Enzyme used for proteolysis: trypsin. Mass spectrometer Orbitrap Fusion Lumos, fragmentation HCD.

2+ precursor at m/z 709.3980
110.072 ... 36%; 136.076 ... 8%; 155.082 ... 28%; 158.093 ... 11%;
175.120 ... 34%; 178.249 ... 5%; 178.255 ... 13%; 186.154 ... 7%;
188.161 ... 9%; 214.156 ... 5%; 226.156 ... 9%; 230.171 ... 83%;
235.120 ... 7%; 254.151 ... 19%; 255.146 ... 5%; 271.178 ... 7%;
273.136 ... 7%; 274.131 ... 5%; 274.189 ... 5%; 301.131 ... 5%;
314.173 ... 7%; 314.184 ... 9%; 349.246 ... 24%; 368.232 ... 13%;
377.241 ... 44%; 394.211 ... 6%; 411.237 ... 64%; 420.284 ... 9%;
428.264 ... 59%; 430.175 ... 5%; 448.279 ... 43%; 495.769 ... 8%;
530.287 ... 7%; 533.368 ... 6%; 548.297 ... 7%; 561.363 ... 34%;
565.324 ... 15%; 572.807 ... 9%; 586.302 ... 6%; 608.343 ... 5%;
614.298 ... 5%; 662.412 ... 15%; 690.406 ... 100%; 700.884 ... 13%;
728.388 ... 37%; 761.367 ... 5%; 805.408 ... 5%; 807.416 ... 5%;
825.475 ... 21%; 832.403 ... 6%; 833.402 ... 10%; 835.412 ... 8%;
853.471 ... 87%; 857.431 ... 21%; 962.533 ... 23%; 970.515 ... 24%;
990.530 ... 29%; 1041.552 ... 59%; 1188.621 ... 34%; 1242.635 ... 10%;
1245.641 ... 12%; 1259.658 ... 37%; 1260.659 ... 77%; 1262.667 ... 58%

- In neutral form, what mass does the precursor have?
  1416.781 Da, i.e. (m/z − 1.00728) × 2.

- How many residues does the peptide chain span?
  10 residues in total.

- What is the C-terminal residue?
  It is arginine (R).

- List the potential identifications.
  {"[TMT6plex]-FALEYHPGVR": 0.99}

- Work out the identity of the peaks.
  - 175.120: y1+ +R
- 274.189: y2+ +V
- 428.264: y4+ +PG
- 565.324: y5+ +H
- 728.388: y6+ +Y
- 857.431: y7+ +E
- 970.515: y8+ +L
- 1041.552: y9+ +A
- 377.241: b1+ +[TMT6plex]-F
- 448.279: b2+ +A
- 561.363: b3+ +L
- 690.406: b4+ +E
- 853.471: b5+ +Y
- 990.530: b6+ +H
- 495.769: b6++
- 572.807: b8++ +PG
- 158.093: y1-NH3+
- 314.184: y3-NH3+
- 411.237: y4-NH3+
- 548.297: y5-NH3+
- 349.246: a1+
- 420.284: a2+
- 533.368: a3+
- 662.412: a4+
- 825.475: a5+
- 962.533: a6+
- 700.884: parent-NH3++
- 155.082: PG internal
- 235.120: HP internal
- 254.151: PGV internal
- 273.136: YH-CO internal
- 301.131: YH internal
- 314.173: ALE internal
- 430.175: EYH internal
- 110.072: imm(H)
- 136.076: imm(Y)
- 230.171: cleaved tag

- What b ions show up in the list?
  b1, b2, b3, b4, b5, b6 and b8.